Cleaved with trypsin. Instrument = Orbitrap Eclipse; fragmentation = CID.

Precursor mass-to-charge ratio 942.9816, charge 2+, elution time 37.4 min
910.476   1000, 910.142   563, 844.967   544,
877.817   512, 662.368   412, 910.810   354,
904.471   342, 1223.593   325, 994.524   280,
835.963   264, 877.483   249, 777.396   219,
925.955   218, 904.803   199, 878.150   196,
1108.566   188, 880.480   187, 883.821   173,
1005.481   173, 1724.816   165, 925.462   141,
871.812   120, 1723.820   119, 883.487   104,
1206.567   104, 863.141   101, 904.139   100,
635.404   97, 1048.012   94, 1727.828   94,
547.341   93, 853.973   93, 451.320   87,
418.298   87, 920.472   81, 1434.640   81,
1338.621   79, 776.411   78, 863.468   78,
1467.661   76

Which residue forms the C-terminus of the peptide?
K (lysine).

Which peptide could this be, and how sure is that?
[+304.2071]-LEDN[+0.9840]NNNNSNK[+304.2071] (0.95)

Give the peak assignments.
662.368 -> b3 | 1223.593 -> y8 | 994.524 -> y6 | 777.396 -> b4 | 1108.566 -> y7 | 880.480 -> y5 | 1005.481 -> b6 | 1206.567 -> y8-NH3 | 547.341 -> b2 | 451.320 -> y1 | 418.298 -> b1 | 1434.640 -> b10 | 1338.621 -> y9 | 1467.661 -> y10

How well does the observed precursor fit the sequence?
The calculated m/z equals 942.9808; accordingly, the error equals +0.9 ppm.

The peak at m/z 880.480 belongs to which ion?
You are looking at y5 at m/z 880.480, which corresponds to the last 5 residues (NNSNK), charge 1+.

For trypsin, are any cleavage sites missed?
Missed sites: 0.

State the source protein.
Uncharacterized protein (PF3D7_1036900, A0A143ZYL5), residues 384 to 394.